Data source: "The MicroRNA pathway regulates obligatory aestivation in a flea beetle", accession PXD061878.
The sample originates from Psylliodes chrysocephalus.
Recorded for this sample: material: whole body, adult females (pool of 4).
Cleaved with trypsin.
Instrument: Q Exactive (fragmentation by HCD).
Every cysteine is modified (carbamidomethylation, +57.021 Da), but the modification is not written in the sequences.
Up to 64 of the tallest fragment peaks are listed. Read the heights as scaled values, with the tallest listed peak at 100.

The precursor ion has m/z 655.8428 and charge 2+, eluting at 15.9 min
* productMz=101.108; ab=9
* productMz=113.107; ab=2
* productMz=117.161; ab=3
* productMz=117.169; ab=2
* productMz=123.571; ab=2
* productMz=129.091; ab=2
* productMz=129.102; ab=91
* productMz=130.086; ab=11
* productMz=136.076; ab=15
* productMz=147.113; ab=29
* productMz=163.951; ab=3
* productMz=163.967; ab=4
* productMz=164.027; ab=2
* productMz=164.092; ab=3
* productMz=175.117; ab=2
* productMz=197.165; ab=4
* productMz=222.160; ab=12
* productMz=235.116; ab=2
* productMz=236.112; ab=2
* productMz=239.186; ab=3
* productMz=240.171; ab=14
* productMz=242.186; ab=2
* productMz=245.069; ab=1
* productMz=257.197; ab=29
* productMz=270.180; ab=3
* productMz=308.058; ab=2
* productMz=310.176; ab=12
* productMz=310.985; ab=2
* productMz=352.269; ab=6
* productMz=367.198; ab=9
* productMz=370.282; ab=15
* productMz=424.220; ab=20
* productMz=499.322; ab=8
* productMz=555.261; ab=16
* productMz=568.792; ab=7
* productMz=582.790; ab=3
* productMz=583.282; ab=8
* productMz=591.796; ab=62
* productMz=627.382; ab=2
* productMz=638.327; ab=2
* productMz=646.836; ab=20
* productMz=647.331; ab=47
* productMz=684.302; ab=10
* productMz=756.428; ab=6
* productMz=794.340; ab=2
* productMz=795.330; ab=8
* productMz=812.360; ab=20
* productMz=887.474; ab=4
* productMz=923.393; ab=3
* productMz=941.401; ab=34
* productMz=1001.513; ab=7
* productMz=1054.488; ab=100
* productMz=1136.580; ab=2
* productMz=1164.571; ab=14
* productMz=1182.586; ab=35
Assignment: KKLEQEMGGYK - 0.99
Chemical formula: C57H95N15O18S; Monoisotopic mass: 1309.6700 Da; Intensity explained: 92%; Cleavages seen: 10 of 10; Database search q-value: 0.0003; Source protein: Myosin heavy chain, muscle (PSYICH_LOCUS1747, A0A9P0CBR1); Location: 938-948; Organism: Psylliodes chrysocephalus; Stretches of unproven order: none
Labelled peaks: 147.113 [y1] | 310.176 [y2] | 367.198 [y3] | 424.220 [y4] | 555.261 [y5] | 684.302 [y6] | 812.360 [y7] | 941.401 [y8] | 1054.488 [y9] | 1182.586 [y10] | 591.796 [y10(2+)] | 257.197 [b2] | 370.282 [b3] | 499.322 [b4] | 627.382 [b5] | 756.428 [b6] | 887.474 [b7] | 1001.513 [b9] | 1164.571 [b10] | 582.790 [b10(2+)] | 129.102 [y1-H2O] | 130.086 [y1-NH3] | 795.330 [y7-NH3] | 923.393 [y8-H2O] | 583.282 [y10-NH3(2+)] | 239.186 [b2-H2O] | 240.171 [b2-NH3] | 352.269 [b3-H2O] | 101.108 [a1] | 1136.580 [a10] | 646.836 [precursor-H2O(2+)] | 647.331 [precursor-NH3(2+)] | 242.186 [internal KL] | 136.076 [imm. Y]